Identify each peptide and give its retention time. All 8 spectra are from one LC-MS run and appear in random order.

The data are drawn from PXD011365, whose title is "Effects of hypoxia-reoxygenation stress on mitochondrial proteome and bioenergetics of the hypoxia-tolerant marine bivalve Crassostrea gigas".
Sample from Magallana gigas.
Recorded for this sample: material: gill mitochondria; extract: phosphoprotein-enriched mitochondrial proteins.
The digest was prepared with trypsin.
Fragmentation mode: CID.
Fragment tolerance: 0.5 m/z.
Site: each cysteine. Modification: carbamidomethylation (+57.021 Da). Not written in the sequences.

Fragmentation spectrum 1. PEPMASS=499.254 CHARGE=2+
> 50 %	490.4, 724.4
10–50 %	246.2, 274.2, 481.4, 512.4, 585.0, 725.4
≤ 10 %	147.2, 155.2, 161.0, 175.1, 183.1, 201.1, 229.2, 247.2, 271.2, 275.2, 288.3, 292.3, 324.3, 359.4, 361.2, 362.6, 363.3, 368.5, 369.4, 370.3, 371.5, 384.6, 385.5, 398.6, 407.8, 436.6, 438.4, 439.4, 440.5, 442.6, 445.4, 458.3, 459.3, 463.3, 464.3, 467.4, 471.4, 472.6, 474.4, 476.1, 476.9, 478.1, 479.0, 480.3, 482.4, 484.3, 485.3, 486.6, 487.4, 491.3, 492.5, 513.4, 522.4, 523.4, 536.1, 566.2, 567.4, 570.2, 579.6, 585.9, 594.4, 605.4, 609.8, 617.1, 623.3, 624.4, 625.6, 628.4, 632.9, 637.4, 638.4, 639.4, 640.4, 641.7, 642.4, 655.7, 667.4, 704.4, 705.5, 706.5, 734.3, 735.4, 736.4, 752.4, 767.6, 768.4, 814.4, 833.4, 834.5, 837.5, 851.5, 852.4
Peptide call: CLSDYLVK
Posterior probability: 99%
Peaks accounted for: 522.4 = y4, 637.4 = y5, 724.4 = y6, 837.5 = y7, 274.2 = b2, 361.2 = b3, 476.1 = b4, 752.4 = b6, 851.5 = b7, 229.2 = y2-NH3, 458.3 = b4-H2O, 246.2 = y2 or a2, 490.4 = p-H2O 2+, 523.4 = y4 iso1, 638.4 = y5 iso1, 725.4 = y6 iso1, 852.4 = b7 iso1
RT (min): 84.7

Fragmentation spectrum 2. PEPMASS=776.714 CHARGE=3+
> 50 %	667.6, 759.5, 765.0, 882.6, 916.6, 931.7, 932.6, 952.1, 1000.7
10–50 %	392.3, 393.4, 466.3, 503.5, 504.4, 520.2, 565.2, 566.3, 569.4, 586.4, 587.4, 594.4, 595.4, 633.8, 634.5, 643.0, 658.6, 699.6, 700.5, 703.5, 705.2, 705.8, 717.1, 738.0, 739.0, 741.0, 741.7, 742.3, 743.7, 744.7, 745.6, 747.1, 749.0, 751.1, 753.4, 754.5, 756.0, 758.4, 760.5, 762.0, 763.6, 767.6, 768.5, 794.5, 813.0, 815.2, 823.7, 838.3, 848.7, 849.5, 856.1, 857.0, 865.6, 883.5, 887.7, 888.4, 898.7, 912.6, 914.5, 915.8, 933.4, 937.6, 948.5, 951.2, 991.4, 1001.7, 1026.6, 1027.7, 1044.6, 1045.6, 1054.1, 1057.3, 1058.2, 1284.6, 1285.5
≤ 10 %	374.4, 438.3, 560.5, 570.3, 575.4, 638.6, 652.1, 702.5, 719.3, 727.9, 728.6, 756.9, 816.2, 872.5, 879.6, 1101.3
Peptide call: TNLHVTQTMEELCANPDVKK
Posterior probability: 99%
Peaks accounted for: 374.4 = y3, 586.4 = y5, 700.5 = y6, 1044.6 = y9, 652.1 = y11 2+, 882.6 = y15 2+, 1000.7 = y17 2+, 667.6 = y17 3+, 1057.3 = y18 2+, 705.2 = y18 3+, 466.3 = b4, 565.2 = b5, 794.5 = b7, 1284.6 = b11, 643.0 = b11 2+, 699.6 = b12 2+, 815.2 = b14 2+, 569.4 = y5-NH3 or b10-H2O 2+, 931.7 = y8 or y16 2+, 1026.6 = b9 or y9-H2O, 566.3 = b5 iso1, 1045.6 = y9 iso1, 1285.5 = b11 iso1
RT (min): 68.2

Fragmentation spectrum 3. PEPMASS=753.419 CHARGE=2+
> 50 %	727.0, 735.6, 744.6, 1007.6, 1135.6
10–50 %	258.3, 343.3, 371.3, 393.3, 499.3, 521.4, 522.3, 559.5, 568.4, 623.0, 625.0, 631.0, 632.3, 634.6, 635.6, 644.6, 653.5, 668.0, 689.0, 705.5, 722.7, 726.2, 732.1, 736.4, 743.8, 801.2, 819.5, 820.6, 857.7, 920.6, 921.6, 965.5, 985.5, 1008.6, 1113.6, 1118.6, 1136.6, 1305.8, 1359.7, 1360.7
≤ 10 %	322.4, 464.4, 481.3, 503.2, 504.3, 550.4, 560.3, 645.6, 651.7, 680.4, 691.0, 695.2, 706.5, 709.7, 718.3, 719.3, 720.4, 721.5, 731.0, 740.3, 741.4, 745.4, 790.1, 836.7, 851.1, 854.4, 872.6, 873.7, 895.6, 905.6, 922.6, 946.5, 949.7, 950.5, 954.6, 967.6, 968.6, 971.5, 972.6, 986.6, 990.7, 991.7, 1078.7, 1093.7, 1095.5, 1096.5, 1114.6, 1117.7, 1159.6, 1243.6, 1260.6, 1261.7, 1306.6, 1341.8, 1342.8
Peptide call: SLGLQSTNALQFVK
Posterior probability: 99%
Peaks accounted for: 393.3 = y3, 521.4 = y4, 634.6 = y5, 705.5 = y6, 819.5 = y7, 920.6 = y8, 1007.6 = y9, 1135.6 = y10, 625.0 = y11 2+, 1305.8 = y12, 653.5 = y12 2+, 258.3 = b3, 371.3 = b4, 499.3 = b5, 872.6 = b9, 985.5 = b10, 1113.6 = b11, 1260.6 = b12, 1359.7 = b13, 1117.7 = y10-H2O, 1118.6 = y10-NH3, 559.5 = y10-H2O 2+, 481.3 = b5-H2O, 854.4 = b9-H2O, 967.6 = b10-H2O, 968.6 = b10-NH3, 1095.5 = b11-H2O, 1096.5 = b11-NH3, 1243.6 = b12-NH3, 1341.8 = b13-H2O, 1342.8 = b13-NH3, 343.3 = a4, 568.4 = b6-H2O or y10 2+, 744.6 = p-H2O 2+, 522.3 = y4 iso1, 635.6 = y5 iso1, 706.5 = y6 iso1, 820.6 = y7 iso1, 873.7 = b9 iso1, 921.6 = y8 iso1, 986.6 = b10 iso1, 1008.6 = y9 iso1, 1114.6 = b11 iso1, 1136.6 = y10 iso1, 1261.7 = b12 iso1, 1306.6 = y12 iso1, 1360.7 = b13 iso1
RT (min): 97.2

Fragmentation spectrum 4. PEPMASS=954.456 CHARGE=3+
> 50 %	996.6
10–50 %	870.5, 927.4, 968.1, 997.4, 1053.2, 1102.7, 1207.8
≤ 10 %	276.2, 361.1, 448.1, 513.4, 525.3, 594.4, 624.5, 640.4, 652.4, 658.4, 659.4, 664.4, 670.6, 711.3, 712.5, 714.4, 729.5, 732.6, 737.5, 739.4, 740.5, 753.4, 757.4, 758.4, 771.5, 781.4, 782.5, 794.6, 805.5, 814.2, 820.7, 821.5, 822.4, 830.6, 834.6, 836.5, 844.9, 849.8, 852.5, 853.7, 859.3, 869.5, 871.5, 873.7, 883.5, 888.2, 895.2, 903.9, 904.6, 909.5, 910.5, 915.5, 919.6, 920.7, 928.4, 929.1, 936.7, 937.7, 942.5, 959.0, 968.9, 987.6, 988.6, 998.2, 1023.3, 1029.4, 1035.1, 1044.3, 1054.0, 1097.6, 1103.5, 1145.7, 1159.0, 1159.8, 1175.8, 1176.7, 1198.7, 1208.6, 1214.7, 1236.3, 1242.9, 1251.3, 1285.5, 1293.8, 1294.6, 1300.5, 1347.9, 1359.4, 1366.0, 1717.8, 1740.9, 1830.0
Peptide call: MGGDSPIVLGPPPESSNESTKLNYDEK
Posterior probability: 99%
Peaks accounted for: 781.4 = y6, 1740.9 = y15, 919.6 = y16 2+, 968.1 = y17 2+, 996.6 = y18 2+, 1053.2 = y19 2+, 1102.7 = y20 2+, 1159.0 = y21 2+, 1207.8 = y22 2+, 805.5 = y22 3+, 1251.3 = y23 2+, 658.4 = b7, 757.4 = b8, 870.5 = b9, 927.4 = b10, 1293.8 = b25 2+, 1208.6 = y10-H2O, 987.6 = y18-H2O 2+, 739.4 = b8-H2O, 852.5 = b9-H2O, 659.4 = b7 iso1, 740.5 = b8-H2O iso1, 758.4 = b8 iso1, 782.5 = y6 iso1, 871.5 = b9 iso1, 928.4 = b10 iso1
RT (min): 86.8

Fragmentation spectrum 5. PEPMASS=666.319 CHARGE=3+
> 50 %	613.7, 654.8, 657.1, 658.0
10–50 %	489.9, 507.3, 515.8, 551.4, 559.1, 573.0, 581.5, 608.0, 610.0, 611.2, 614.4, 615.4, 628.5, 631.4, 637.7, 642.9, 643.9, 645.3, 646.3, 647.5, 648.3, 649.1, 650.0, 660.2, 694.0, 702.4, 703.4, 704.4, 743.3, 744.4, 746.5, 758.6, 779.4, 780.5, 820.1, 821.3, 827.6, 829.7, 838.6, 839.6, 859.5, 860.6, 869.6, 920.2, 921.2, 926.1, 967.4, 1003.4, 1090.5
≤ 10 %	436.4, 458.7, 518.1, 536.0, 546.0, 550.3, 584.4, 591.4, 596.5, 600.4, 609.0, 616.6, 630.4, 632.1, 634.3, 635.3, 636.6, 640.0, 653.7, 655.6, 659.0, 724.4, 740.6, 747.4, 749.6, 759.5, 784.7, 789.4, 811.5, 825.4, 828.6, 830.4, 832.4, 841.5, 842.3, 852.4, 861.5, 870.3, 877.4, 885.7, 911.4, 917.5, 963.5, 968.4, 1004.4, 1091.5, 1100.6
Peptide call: ASYCELKDNHDGTFVLK
Posterior probability: 99%
Peaks accounted for: 779.4 = y7, 515.8 = y9 2+, 637.7 = y11 2+, 694.0 = y12 2+, 758.6 = y13 2+, 838.6 = y14 2+, 920.2 = y15 2+, 613.7 = y15 3+, 963.5 = y16 2+, 642.9 = y16 3+, 611.2 = b5, 724.4 = b6, 852.4 = b7, 967.4 = b8, 610.0 = b10 2+, 746.5 = b13 2+, 820.1 = b14 2+, 869.6 = b15 2+, 926.1 = b16 2+, 780.5 = y7 iso1, 968.4 = b8 iso1
RT (min): 65.6

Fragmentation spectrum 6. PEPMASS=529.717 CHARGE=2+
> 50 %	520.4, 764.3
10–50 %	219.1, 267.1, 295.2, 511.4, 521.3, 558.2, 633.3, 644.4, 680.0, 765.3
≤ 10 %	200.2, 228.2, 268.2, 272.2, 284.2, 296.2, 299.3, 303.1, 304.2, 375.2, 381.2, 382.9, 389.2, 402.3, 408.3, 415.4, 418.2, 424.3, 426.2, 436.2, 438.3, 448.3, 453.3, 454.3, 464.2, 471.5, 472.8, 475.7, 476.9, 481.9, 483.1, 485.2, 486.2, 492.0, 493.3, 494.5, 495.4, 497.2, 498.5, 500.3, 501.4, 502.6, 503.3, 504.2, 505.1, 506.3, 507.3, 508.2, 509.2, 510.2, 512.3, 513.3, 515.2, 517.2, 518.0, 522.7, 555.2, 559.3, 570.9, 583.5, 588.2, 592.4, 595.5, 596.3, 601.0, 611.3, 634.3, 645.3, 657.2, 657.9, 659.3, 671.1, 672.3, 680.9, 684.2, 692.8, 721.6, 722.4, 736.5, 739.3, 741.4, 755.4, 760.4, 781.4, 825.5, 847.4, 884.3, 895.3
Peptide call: YMMEEAER
Posterior probability: 99%
Peaks accounted for: 375.2 = y3, 504.2 = y4, 633.3 = y5, 764.3 = y6, 895.3 = y7, 295.2 = b2, 426.2 = b3, 555.2 = b4, 755.4 = b6, 486.2 = y4-H2O, 267.1 = a2, 520.4 = p-H2O 2+, 505.1 = y4 iso1, 634.3 = y5 iso1, 765.3 = y6 iso1
RT (min): 42.9

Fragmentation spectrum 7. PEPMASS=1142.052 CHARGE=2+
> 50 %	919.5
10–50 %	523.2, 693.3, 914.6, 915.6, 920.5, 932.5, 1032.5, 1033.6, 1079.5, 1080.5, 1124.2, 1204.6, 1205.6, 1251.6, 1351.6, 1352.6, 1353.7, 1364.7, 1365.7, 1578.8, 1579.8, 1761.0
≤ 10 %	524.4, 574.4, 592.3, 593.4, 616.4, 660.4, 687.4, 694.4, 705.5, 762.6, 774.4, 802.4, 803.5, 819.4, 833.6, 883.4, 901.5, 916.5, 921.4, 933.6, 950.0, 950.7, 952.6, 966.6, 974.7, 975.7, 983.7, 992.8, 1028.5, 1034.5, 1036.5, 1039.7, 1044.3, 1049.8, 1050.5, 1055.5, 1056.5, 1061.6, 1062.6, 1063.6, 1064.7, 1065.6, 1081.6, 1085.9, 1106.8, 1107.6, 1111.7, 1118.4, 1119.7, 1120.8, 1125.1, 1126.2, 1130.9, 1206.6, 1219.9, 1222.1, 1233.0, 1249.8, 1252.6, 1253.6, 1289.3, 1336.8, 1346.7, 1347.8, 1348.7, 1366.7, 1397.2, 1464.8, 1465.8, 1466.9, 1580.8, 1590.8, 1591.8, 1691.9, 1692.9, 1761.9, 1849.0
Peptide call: EAVEYINIFGDLPEGLSTCR
Posterior probability: 99%
Peaks accounted for: 523.2 = y4, 693.3 = y6, 919.5 = y8, 1032.5 = y9, 1204.6 = y11, 1351.6 = y12, 1464.8 = y13, 1578.8 = y14, 1691.9 = y15, 592.3 = b5, 705.5 = b6, 819.4 = b7, 932.5 = b8, 1079.5 = b9, 1251.6 = b11, 1364.7 = b12, 1590.8 = b14, 1761.0 = b16, 901.5 = y8-H2O, 687.4 = b6-H2O, 802.4 = b7-NH3, 914.6 = b8-H2O, 1061.6 = b9-H2O, 1062.6 = b9-NH3, 1346.7 = b12-H2O, 524.4 = y4 iso1, 694.4 = y6 iso1, 920.5 = y8 iso1, 933.6 = b8 iso1, 1033.6 = y9 iso1, 1063.6 = b9-NH3 iso1, 1080.5 = b9 iso1, 1205.6 = y11 iso1, 1252.6 = b11 iso1, 1352.6 = y12 iso1, 1465.8 = y13 iso1, 1579.8 = y14 iso1, 1591.8 = b14 iso1, 1692.9 = y15 iso1, 1761.9 = b16 iso1
RT (min): 150.6

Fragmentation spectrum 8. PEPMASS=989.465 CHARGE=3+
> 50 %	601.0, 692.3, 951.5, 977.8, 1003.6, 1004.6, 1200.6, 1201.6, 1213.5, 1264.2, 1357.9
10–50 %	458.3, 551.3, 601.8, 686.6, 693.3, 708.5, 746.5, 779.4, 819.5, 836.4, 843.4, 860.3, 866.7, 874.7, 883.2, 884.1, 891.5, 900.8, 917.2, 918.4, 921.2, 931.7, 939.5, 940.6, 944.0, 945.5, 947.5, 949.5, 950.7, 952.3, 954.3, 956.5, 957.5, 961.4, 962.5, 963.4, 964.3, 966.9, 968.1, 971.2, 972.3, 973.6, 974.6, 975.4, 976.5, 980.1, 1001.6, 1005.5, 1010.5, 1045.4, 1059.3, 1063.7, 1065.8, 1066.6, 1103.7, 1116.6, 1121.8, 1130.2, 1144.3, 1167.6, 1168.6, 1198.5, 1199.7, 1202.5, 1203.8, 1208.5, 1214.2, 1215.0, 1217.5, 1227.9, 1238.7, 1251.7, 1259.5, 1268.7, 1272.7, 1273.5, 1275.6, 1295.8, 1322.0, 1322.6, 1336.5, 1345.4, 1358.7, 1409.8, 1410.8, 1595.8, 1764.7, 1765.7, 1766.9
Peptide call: DHAVQEGLDHVGLWNQSMLQSEDVMK
Posterior probability: 99%
Peaks accounted for: 708.5 = y6, 949.5 = y8, 1167.6 = y10, 1409.8 = y12, 1595.8 = y13, 1765.7 = y15, 883.2 = y15 2+, 1001.6 = y17 2+, 1059.3 = y18 2+, 1144.3 = y20 2+, 1208.5 = y21 2+, 1272.7 = y22 2+, 1357.9 = y24 2+, 951.5 = y25 3+, 551.3 = b5, 686.6 = b13 2+, 779.4 = b14 2+, 900.8 = b16 2+, 944.0 = b17 2+, 1130.2 = b20 2+, 1345.4 = b24 2+, 1410.8 = b25 2+, 836.4 = y7 or b15 2+, 1295.8 = b23 2+ or y11, 1168.6 = y10 iso1, 1766.9 = y15 iso1
RT (min): 118.1